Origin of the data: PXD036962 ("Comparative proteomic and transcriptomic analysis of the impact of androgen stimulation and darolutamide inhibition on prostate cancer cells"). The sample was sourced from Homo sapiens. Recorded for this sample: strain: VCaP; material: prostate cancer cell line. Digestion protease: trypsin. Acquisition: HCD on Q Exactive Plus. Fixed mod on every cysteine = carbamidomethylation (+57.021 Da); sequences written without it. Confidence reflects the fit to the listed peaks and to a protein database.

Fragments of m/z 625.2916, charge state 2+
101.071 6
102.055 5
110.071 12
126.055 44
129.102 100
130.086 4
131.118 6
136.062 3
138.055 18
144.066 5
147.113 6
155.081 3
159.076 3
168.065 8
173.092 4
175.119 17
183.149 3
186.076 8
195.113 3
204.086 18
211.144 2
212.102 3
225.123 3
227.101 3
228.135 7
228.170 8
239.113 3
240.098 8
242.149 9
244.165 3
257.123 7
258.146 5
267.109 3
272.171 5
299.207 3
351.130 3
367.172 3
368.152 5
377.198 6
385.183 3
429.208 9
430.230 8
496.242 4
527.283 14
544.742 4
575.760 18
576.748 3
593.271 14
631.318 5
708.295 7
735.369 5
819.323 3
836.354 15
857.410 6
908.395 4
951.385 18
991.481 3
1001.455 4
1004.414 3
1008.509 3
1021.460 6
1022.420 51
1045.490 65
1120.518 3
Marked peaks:
y1 175.12
y3 377.20
y5 593.27
y6 708.30
y7 836.35
y8 951.39
y9 1022.42
y10 2+ 575.76
b2 228.17
b3 299.21
y7-NH3 819.32
y9-H2O 1004.41
b2-NH3 211.14
Q immonium 101.07
E immonium 102.06
Likeliest peptide: VKADQDSEAMR
Reliability: very likely, 90%
Could also be: nothing close
Mods: none
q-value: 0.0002
From protein: Talin-2 (TLN2, Q9Y4G6)
Residues: 2445-2455
Protein's organism: Homo sapiens
Residues the ladder does not order: S7-E8, A9-M10